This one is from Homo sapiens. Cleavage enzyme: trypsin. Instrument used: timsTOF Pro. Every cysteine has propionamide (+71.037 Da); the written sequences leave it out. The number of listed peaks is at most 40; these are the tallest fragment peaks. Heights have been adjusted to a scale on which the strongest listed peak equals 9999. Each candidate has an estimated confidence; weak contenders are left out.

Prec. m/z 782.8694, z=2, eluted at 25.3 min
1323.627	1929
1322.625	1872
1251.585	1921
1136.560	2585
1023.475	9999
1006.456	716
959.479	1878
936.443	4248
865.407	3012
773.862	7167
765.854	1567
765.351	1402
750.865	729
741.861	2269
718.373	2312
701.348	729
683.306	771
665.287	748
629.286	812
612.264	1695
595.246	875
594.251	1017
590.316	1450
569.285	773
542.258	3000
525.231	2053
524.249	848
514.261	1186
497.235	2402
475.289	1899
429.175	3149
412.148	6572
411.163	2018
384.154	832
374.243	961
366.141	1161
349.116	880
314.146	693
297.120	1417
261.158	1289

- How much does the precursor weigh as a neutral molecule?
  1563.724 Da, the result of (m/z minus 1.00728) times 2.

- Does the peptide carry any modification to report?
  Yes, it has oxidation on M8.

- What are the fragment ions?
  261.158 = y2, 297.120 = b3-NH3, 314.146 = b3, 374.243 = y3, 411.163 = b4-H2O, 412.148 = b4-NH3, 429.175 = b4, 475.289 = y4, 514.261 = a5, 524.249 = b5-H2O, 525.231 = b5-NH3, 542.258 = b5, 590.316 = y5, 612.264 = b6-NH3, 629.286 = b6, 683.306 = b7-NH3, 701.348 = y6-NH3, 718.373 = y6, 750.865 = prec-CH4SO++, 773.862 = prec-H2O++, 865.407 = y7, 936.443 = y8, 959.479 = y9-CH4SO, 1006.456 = y9-NH3, 1023.475 = y9, 1136.560 = y10, 1251.585 = y11, 1322.625 = y12, 1323.627 = y12 isotope

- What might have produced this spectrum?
  QNADISAM[+15.9949]QDTINK (almost certain, 99%)

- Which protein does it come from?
  Neurofilament light polypeptide (NEFL, P07196), residues 340 to 353.

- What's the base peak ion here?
  Identity of m/z 1023.475: y9 - the last 9 residues (SAMQDTINK), charge 1+.

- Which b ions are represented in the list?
  b3, b4, b5 and b6.

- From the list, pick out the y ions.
  y2, y3, y4, y5, y6, y7, y8, y9, y10, y11 and y12.